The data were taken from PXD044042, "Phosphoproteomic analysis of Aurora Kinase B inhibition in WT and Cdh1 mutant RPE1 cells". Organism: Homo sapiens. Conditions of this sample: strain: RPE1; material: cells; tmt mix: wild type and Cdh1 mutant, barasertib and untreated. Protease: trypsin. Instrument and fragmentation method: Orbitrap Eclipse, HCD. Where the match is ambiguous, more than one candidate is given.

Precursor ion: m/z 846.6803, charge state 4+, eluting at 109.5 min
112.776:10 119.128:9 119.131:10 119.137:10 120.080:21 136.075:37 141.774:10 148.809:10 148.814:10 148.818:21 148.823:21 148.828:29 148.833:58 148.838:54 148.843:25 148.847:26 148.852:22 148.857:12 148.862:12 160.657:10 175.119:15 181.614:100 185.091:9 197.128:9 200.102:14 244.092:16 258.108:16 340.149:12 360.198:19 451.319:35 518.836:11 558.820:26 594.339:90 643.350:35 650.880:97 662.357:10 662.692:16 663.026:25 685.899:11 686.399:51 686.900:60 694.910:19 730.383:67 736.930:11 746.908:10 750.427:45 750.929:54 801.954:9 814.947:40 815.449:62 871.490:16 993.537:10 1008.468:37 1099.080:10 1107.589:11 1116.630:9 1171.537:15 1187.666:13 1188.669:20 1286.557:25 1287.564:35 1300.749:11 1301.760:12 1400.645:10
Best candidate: [+304.2071]-DRVEQIAAIAQELNELDYYDSPSVNAR
Reliability: 0.99
Modified residues: a TMTpro tag on the N-terminus; Monoisotopic mass: 3382.6966 Da; Matched intensity: 53%; Measured neutral mass: 3382.692 Da; Termini: one end was not made by the enzyme
Matched peaks:
112.776 10 ?
119.128 9 ?
119.131 10 ?
119.137 10 ?
120.080 21 ?
136.075 37 Imm-Y
141.774 10 ?
148.809 10 ?
148.814 10 ?
148.818 21 ?
148.823 21 ?
148.828 29 ?
148.833 58 ?
148.838 54 ?
148.843 25 ?
148.847 26 ?
148.852 22 ?
148.857 12 ?
148.862 12 ?
160.657 10 ?
175.119 15 y(1)+
181.614 100 ?
185.091 9 ?
197.128 9 ?
200.102 14 ?
244.092 16 ?
258.108 16 ?
340.149 12 ?
360.198 19 y(3)+
451.319 35 ?
518.836 11 ?
558.820 26 b(7)++
594.339 90 b(8)++
643.350 35 y(6)+
650.880 97 b(9)++
662.357 10 ?
662.692 16 ?
663.026 25 ?
685.899 11 ?
686.399 51 b(10)++
686.900 60 b(10)++ isotope
694.910 19 ?
730.383 67 y(7)+
736.930 11 ?
746.908 10 ?
750.427 45 b(11)++
750.929 54 b(11)++ isotope
801.954 9 ?
814.947 40 b(12)++
815.449 62 b(12)++ isotope
871.490 16 b(13)++
993.537 10 ?
1008.468 37 y(9)+
1099.080 10 ?
1107.589 11 ?
1116.630 9 b(7)+
1171.537 15 y(10)+
1187.666 13 b(8)+
1188.669 20 ?
1286.557 25 y(11)+
1287.564 35 y(11)+ isotope
1300.749 11 b(9)+
1301.760 12 b(9)+ isotope
1400.645 10 ?